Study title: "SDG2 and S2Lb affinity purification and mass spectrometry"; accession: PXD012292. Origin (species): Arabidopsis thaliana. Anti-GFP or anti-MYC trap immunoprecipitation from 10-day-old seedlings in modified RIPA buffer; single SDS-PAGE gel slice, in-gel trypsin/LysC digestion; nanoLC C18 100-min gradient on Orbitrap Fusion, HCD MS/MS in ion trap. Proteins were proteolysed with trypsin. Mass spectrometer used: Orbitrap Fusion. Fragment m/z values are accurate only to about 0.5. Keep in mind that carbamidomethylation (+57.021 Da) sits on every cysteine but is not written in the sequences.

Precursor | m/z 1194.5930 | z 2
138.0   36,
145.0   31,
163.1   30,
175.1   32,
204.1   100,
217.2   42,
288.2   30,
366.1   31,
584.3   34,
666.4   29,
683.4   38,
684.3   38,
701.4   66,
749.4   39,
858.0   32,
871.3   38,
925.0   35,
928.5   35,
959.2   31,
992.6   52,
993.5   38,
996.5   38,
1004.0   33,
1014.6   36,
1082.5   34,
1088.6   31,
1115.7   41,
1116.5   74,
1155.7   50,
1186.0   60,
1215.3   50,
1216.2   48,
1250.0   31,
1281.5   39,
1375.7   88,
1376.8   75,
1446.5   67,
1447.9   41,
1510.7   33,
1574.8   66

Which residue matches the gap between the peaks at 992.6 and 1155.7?
Difference 163.1, in line with tyrosine (Y) (residue mass 163.1).

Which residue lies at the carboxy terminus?
Arginine [R].

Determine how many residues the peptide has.
21 residues long.

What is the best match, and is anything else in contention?
1) SATVDNLIQAGYYGWSNLM(+15.99)LR (confidence 90%)

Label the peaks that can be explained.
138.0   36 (none),
145.0   31 (none),
163.1   30 (none),
175.1   32 (y1),
204.1   100 (none),
217.2   42 (none),
288.2   30 (y2),
366.1   31 (none),
584.3   34 (none),
666.4   29 (none),
683.4   38 (b7-H2O),
684.3   38 (none),
701.4   66 (b7),
749.4   39 (y6),
858.0   32 (none),
871.3   38 (none),
925.0   35 (none),
928.5   35 (none),
959.2   31 (none),
992.6   52 (y8),
993.5   38 (y8 M+1),
996.5   38 (none),
1004.0   33 (none),
1014.6   36 (none),
1082.5   34 (none),
1088.6   31 (none),
1115.7   41 (y19 2+),
1116.5   74 (none),
1155.7   50 (y9),
1186.0   60 (none),
1215.3   50 (none),
1216.2   48 (none),
1250.0   31 (none),
1281.5   39 (none),
1375.7   88 (y11),
1376.8   75 (y11 M+1),
1446.5   67 (none),
1447.9   41 (none),
1510.7   33 (none),
1574.8   66 (y13)